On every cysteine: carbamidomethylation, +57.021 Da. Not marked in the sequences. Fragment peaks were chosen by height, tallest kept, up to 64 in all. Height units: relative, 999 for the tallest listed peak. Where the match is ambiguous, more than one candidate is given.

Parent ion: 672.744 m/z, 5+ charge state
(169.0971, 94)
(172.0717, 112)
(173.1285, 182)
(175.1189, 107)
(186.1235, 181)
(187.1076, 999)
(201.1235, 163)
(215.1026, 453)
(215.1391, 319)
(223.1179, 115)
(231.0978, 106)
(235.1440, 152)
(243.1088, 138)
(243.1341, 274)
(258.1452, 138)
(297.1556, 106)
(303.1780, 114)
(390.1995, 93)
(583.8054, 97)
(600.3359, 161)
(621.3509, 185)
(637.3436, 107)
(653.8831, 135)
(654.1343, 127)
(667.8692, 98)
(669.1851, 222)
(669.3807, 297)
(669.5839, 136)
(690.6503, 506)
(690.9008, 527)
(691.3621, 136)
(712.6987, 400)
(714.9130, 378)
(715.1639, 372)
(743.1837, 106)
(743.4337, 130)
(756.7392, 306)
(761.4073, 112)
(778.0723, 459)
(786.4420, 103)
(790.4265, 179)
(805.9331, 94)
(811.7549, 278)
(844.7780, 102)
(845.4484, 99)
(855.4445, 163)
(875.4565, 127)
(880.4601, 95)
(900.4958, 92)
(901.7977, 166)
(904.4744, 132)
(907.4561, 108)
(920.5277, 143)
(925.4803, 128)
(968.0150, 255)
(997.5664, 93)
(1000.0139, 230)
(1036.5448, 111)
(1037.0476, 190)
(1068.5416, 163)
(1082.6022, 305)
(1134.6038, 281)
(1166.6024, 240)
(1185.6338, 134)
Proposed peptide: DVLEEAGNVTPVHGKYYM[+15.9949]LASQYYRRVGK - 90%
Molecular formula: C150H231N41O45S | Cleavages seen: 9 of 28 | Source protein: 26S proteasome non-ATPase regulatory subunit 13 (Rpn9, Q7KMP8) | Protein positions: 146-174 | Precursor neutral mass: 3358.684 Da
Marked peaks: y2-H2O = 186.12 | a2 = 187.11 | b2 = 215.10 | int AGN = 243.11 | y17+++ = 712.70 | y19+++ = 778.07 | y20+++ = 811.75 | y21+++ = 844.78 | y14-CH4SO++ = 875.46 | y23+++ = 901.80 | y14++ = 907.46 | y24+++ = 925.48 | y16-CH4SO++ = 968.02 | y16++ = 1000.01 | y17-CH4SO++ = 1036.54 | y17-CH4SO++ 13C = 1037.05 | y17++ = 1068.54 | y19-CH4SO++ = 1134.60 | y19++ = 1166.60

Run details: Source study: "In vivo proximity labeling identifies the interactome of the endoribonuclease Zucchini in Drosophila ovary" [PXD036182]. The sample originates from Drosophila melanogaster. Sample details: material: ovary; genotype: transgenic Zucchini-TurboID; treatment: bait: Zucchini-TurboID; extract: streptavidin-enriched biotinylated peptides. The protease used was trypsin. Mass spectrometer Orbitrap Eclipse, fragmentation HCD.